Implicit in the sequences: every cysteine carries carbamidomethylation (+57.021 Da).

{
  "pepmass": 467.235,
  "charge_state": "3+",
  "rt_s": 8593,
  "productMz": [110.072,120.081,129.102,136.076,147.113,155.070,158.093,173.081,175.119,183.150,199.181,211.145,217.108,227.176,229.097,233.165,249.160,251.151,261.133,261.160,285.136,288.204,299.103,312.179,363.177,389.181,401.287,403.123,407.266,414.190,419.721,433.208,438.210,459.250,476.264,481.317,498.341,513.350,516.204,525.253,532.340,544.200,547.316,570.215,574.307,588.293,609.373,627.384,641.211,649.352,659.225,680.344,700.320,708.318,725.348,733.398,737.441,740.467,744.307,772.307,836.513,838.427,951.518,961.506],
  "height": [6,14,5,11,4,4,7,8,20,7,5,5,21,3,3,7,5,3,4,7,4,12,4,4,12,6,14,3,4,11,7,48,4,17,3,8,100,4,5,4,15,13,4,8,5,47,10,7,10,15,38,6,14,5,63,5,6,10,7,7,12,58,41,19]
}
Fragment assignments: no ion series assigned
Peptide candidates: no reliable match
Precursor neutral mass: 1398.683 Da

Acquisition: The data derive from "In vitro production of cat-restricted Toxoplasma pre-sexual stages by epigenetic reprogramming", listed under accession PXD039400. The study's record names Homo sapiens and Toxoplasma gondii RH. Infected human fibroblasts were lysed in cell lysis buffer. Proteins were stacked on a NuPAGE gel and digested in-gel with trypsin. NanoLC-MS/MS used a 200 cm µPAC column, a 360-min gradient and a Q Exactive HF. Sample details: strain: RH AP2XII-1 mAID / AP2XI-2 mAID; material: infected human foreskin fibroblast cells; genotype: AP2XII-1 and AP2XI-2 conditional double knockdown (auxin-inducible degron); treatment: indole-3-acetic acid (AP2 depletion); time: 48 h; medium: DMEM with 10% fetal bovine serum. The proteins had been digested by trypsin. Run on Q Exactive HF.